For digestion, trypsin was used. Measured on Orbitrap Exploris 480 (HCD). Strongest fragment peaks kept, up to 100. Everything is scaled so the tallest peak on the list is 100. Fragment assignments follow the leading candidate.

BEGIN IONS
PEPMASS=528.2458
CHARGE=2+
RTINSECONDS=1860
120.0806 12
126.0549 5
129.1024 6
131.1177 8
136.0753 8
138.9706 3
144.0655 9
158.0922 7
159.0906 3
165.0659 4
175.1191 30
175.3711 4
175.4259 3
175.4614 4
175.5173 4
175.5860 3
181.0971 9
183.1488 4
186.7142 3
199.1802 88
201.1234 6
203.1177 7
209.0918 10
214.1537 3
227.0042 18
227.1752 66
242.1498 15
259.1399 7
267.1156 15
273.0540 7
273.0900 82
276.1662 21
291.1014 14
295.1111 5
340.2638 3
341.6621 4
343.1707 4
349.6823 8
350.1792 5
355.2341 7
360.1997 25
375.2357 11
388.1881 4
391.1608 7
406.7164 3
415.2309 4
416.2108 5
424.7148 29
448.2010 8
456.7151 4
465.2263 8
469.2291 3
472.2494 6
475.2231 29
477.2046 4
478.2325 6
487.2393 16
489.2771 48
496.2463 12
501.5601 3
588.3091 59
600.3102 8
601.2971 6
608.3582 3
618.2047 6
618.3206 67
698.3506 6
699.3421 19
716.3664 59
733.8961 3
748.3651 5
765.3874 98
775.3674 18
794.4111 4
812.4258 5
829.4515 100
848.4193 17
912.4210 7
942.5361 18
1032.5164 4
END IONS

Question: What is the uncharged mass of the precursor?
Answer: 1054.477 Da, the result of (m/z minus 1.00728) times 2.

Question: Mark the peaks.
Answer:
120.0806: immonium F
144.0655: b1
158.0922: y1-NH3
175.1191: y1
259.1399: y2-NH3
273.0900: b2-H2O
276.1662: y2
291.1014: b2
375.2357: y3
391.1608: int. FEN
424.7148: y7-CH4SO(2+)
448.2010: y7-NH3(2+)
456.7151: y7(2+)
472.2494: y4-NH3
489.2771: y4
496.2463: p-CH4SO(2+)
600.3102: y5-H2O
601.2971: y5-NH3
618.3206: y5
748.3651: y6-NH3
765.3874: y6
848.4193: y7-CH4SO
912.4210: y7

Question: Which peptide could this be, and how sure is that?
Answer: {"(+42.01)-TM(+15.99)FENVTR": 0.99}

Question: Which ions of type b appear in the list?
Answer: b1 and b2.